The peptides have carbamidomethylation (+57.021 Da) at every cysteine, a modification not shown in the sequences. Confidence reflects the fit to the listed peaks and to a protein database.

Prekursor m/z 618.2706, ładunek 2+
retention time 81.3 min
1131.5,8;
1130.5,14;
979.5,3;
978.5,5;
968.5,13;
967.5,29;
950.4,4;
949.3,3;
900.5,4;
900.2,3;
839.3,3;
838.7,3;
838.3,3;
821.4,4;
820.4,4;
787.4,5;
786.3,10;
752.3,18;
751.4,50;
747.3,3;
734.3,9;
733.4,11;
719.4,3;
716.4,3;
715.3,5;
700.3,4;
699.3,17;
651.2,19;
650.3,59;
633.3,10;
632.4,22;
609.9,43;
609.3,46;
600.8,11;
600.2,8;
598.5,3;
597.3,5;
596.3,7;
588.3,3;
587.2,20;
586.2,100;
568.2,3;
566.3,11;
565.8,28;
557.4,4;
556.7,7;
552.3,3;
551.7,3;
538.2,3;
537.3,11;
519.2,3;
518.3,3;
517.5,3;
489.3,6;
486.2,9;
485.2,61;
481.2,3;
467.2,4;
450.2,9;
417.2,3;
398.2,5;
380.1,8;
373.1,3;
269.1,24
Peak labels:
269.1 → y2
398.2 → y3
485.2 → y4
586.2 → y5
699.3 → y6
786.3 → y7
900.5 → y8
450.2 → b4
537.3 → b5
650.3 → b6
751.4 → b7
838.3 → b8
967.5 → b9
1130.5 → b10
380.1 → y3-H2O
467.2 → y4-H2O
568.2 → y5-H2O
519.2 → b5-H2O
632.4 → b6-H2O
733.4 → b7-H2O
820.4 → b8-H2O
821.4 → b8-NH3
950.4 → b9-NH3
609.3 → prec-H2O(2+)
486.2 → y4 13C
538.2 → b5 13C
587.2 → y5 13C
651.2 → b6 13C
700.3 → y6 13C
752.3 → b7 13C
787.4 → y7 13C
968.5 → b9 13C
Call: STFNSLTSEYS
Confidence: firm
PTMs: none; Precursor error: -7.0 ppm; Share of listed intensity explained: 73%; Backbone bonds with an ion: 8 of 10; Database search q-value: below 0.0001; Protein's organism: Prymnesium parvum; Measured neutral mass: 1234.527 Da; Order not shown by the fragments: S1-F3

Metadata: Sample: Prymnesium parvum. Experimental condition: strain: 12B1; material: lyophilized cell pellet; extract: tryptic peptides (urea/SDS lysate). Enzymatic digestion was performed using trypsin. Note that the data were acquired on Orbitrap Fusion with CID fragmentation. Expect fragment mass errors of up to 0.5 m/z.